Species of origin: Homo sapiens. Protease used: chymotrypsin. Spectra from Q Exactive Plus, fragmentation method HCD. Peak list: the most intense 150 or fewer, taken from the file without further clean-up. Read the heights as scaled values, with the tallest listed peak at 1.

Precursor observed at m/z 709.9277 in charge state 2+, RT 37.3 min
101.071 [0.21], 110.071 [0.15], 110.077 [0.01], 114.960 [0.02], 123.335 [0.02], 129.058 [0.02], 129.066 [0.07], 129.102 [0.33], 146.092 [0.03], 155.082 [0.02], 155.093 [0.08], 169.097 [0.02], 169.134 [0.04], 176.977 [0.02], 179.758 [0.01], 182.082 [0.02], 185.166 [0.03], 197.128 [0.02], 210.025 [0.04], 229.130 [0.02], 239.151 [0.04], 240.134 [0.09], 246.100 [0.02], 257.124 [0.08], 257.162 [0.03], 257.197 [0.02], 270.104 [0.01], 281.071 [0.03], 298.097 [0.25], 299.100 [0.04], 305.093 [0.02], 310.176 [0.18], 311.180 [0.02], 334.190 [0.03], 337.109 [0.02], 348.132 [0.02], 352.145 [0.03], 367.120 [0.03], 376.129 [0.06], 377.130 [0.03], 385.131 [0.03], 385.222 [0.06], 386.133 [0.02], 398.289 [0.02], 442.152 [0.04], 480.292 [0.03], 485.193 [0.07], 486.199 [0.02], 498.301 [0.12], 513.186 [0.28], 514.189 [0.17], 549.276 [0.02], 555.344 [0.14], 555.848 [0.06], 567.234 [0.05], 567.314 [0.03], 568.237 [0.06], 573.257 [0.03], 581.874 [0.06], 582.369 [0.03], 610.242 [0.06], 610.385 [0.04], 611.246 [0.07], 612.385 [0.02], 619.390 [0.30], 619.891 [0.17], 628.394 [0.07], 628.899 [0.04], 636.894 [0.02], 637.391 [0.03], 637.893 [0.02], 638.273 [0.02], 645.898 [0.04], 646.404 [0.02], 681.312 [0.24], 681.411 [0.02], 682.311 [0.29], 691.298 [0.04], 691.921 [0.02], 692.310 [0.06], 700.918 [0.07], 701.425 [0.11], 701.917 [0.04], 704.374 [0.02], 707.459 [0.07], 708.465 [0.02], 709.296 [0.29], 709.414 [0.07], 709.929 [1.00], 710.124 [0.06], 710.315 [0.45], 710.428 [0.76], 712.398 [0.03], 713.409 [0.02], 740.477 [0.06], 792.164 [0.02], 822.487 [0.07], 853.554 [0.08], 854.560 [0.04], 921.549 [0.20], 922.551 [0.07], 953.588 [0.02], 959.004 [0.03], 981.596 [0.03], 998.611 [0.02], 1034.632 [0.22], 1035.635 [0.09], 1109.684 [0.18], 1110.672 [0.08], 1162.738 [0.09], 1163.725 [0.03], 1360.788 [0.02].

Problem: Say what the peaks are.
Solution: 101.071 -> a2, 129.066 -> b2, 182.082 -> y1, 229.130 -> a3, 257.124 -> b3, 257.162 -> int QK, 257.197 -> int KK, 310.176 -> y2, 311.180 -> y2 iso1, 385.222 -> b4, 398.289 -> int RLK, 480.292 -> b5-H2O, 498.301 -> b5, 555.344 -> b10²⁺, 555.848 -> b10²⁺ iso1, 581.874 -> y9²⁺, 610.385 -> b11-H2O²⁺, 619.390 -> b11²⁺, 619.891 -> b11²⁺ iso1, 636.894 -> y10-H2O²⁺, 637.391 -> y10-NH3²⁺, 637.893 -> y10-NH3²⁺ iso1, 645.898 -> y10²⁺, 646.404 -> y10²⁺ iso1, 681.411 -> y11²⁺, 700.918 -> p-H2O²⁺, 701.425 -> p-NH3²⁺, 707.459 -> y5, 708.465 -> y5 iso1, 709.929 -> p²⁺, 710.428 -> p²⁺ iso1, 712.398 -> b7, 822.487 -> y6, 921.549 -> y7, 922.551 -> y7 iso1, 953.588 -> a9, 981.596 -> b9, 1034.632 -> y8, 1035.635 -> y8 iso1, 1109.684 -> b10, 1162.738 -> y9

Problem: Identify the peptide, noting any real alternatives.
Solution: GAQKIVDRLKKY [99%]